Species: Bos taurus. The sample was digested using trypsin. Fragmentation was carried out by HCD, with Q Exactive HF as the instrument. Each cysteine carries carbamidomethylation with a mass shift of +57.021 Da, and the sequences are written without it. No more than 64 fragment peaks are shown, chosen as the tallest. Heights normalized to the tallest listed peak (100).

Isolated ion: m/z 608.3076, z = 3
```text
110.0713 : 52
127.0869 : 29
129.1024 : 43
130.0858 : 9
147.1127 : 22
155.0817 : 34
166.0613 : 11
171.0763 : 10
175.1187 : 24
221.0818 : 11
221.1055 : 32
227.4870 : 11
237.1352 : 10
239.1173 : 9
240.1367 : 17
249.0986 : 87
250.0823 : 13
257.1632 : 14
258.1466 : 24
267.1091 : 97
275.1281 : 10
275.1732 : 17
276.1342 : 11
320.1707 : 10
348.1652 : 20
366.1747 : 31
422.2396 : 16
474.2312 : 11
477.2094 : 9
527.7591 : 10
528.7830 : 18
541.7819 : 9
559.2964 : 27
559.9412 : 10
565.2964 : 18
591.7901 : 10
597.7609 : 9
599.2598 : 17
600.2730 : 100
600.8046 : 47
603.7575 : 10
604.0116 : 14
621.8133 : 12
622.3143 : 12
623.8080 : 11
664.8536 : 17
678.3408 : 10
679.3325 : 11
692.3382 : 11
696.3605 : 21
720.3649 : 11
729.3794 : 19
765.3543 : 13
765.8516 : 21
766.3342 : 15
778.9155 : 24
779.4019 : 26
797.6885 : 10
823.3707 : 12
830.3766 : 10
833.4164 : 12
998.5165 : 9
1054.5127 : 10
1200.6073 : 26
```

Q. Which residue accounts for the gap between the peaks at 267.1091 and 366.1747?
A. The gap is 99.0656, which matches valine (V), residue mass 99.0684.

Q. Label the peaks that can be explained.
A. {"110.0713": "immonium H", "127.0869": "int(PG-CO)", "129.1024": "y1-H2O", "130.0858": "y1-NH3", "147.1127": "y1", "155.0817": "int(PG)", "237.1352": "int(HV)", "239.1173": "a2", "249.0986": "b2-H2O", "257.1632": "y2-H2O", "258.1466": "y2-NH3", "267.1091": "b2", "275.1732": "y2", "276.1342": "int(FQ)", "348.1652": "b3-H2O", "366.1747": "b3", "422.2396": "y3", "477.2094": "b4-H2O", "559.2964": "y4", "565.2964": "y14^3", "600.8046": "y10^2", "623.8080": "b11-H2O^2", "664.8536": "y11^2", "679.3325": "y5-NH3", "692.3382": "b12-H2O^2", "696.3605": "y5", "720.3649": "b6", "729.3794": "y12^2", "778.9155": "y13^2", "830.3766": "b14-NH3^2", "833.4164": "y6", "1200.6073": "y10"}

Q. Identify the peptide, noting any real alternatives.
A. EHVEKPGNVHHHFQK (near certain, 99%)